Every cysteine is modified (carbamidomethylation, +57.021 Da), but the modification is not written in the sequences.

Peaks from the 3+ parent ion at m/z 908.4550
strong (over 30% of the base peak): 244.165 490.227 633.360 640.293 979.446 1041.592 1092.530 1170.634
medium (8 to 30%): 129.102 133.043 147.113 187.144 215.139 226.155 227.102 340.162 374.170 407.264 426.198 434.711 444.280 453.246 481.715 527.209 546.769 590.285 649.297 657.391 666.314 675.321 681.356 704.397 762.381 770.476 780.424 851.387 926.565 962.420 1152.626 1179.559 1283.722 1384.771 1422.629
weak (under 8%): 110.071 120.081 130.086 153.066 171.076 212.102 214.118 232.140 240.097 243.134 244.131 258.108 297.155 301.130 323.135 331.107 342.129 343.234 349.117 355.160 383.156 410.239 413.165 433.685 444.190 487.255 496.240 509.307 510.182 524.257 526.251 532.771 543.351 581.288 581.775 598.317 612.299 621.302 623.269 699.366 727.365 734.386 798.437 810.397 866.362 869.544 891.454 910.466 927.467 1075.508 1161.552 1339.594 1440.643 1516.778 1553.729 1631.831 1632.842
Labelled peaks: y1 +K at 147.113; y2 +P at 244.165; y3 +V at 343.234; y4 +T at 444.280; y5 +V at 543.351; y6 +N at 657.391; y7 +L at 770.476; y8 +V at 869.544; y9 +G at 926.565; y10 +N(deam) at 1041.592; y11 +E at 1170.634; y12 +L at 1283.722; y13 +T at 1384.771; y15 +SC at 1631.831; b5 at 526.251; b6 +N at 640.293; b8 +PN at 851.387; b9 +Q at 979.446; b10 +I at 1092.530; b11 +S at 1179.559; b12 +C at 1339.594; b13 +T at 1440.643; b14 +L at 1553.729; y1-H2O at 129.102; y1-NH3 at 130.086; y2-H2O at 226.155; y11-H2O at 1152.626; y12-H2O++ at 633.360; b6-NH3 at 623.269; b9-NH3 at 962.420; b10-NH3 at 1075.508; b11-H2O at 1161.552; b13-H2O at 1422.629; a6 at 612.299; internal-TL-CO at 187.144; internal-NP at 212.102; internal-NV at 214.118; internal-TL at 215.139; internal-PE at 227.102; internal-LE at 243.134; internal-SCT-H2O at 331.107; internal-PNQ at 340.162; internal-PED at 342.129; internal-SCT at 349.117; internal-PEDA at 413.165; internal-PNQI at 453.246; internal-PEDAN at 527.209; C(cam) immonium at 133.043; y15 13C at 1632.842
Candidate peptides:
1. LPEDANPNQISCTLEN(deam)GVLNVTVPK (fairly confident, 85%)
2. PLEDANPNQISCTLEN(deam)GVLNVTVPK (doubtful, 10%)
These differ by one swap of neighbours.
Molecular formula: C116H191N31O42S
Monoisotopic mass: 2722.3484 Da
Bond coverage: 19 of 24
Taxon: Glycine max
Measured neutral mass: 2722.343 Da

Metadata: Experimental condition: organism: Glycine max; material: soybean protein isolate; extract: alkaline extraction, acid precipitation, soluble at pH 7.2, ultrafiltration 3 kDa. Digest: trypsin. Precursors were fragmented using HCD; instrument: Orbitrap Exploris 480.